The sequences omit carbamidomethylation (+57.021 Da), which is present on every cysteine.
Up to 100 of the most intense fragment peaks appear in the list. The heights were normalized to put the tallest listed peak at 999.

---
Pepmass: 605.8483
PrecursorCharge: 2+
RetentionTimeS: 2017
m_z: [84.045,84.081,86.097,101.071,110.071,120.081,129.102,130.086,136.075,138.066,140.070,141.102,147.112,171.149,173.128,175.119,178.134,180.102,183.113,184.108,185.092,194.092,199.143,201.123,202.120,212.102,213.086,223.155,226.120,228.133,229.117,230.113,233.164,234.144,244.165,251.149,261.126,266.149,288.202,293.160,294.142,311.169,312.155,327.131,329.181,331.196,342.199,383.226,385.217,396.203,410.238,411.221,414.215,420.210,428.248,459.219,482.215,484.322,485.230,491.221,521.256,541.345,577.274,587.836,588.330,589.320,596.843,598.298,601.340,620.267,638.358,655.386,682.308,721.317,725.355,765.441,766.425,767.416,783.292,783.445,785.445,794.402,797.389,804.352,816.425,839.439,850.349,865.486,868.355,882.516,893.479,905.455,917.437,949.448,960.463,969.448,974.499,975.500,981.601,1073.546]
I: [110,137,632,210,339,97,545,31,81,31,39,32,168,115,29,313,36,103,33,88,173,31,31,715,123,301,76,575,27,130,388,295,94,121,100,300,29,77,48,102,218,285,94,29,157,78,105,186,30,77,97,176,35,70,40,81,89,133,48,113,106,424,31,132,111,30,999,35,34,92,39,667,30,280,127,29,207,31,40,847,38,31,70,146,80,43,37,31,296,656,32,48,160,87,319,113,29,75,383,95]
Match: QTVVQNGPVIR
Assignment confidence: near certain
Elemental formula: C52H91N17O16
Monoisotopic mass: 1209.6830 Da
Share of listed intensity explained: 50%
Bonds covered: 8 of 10
Measured neutral mass: 1209.682 Da
What each peak is: Imm-Q-NH3 (84.05) | Imm-L/I (86.10) | a1 (101.07) | int. VV-CO (171.15) | int. TV-CO (173.13) | y1 (175.12) | int. TV-H2O (183.11) | int. VV (199.14) | int. TV (201.12) | a2 (202.12) | b2-H2O (212.10) | b2-NH3 (213.09) | int. VQ (228.13) | b2 (230.11) | y2 (288.20) | b3-H2O (311.17) | b3-NH3 (312.16) | b3 (329.18) | b4-H2O (410.24) | b4-NH3 (411.22) | b4 (428.25) | y4 (484.32) | y5 (541.35) | parent-H2O++ (596.84) | y6-NH3 (638.36) | y6 (655.39) | y7-NH3 (766.43) | y7 (783.45) | y8-NH3 (865.49) | y8 (882.52)
Apparently also in the isolation window: DIIM[+15.9949]TCESPK, 2+, precursor 605.28. Ions: y1 (147.11) | b2 (229.12) | y2 (244.17) | y3 (331.20) | b3 (342.20) | y5 (620.27) | y6 (721.32) | y7 (868.36)

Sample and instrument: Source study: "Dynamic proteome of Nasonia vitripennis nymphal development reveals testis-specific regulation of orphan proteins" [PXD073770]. The origin of the sample is Nasonia vitripennis. Enzyme: trypsin. The spectra were recorded on Q Exactive HF.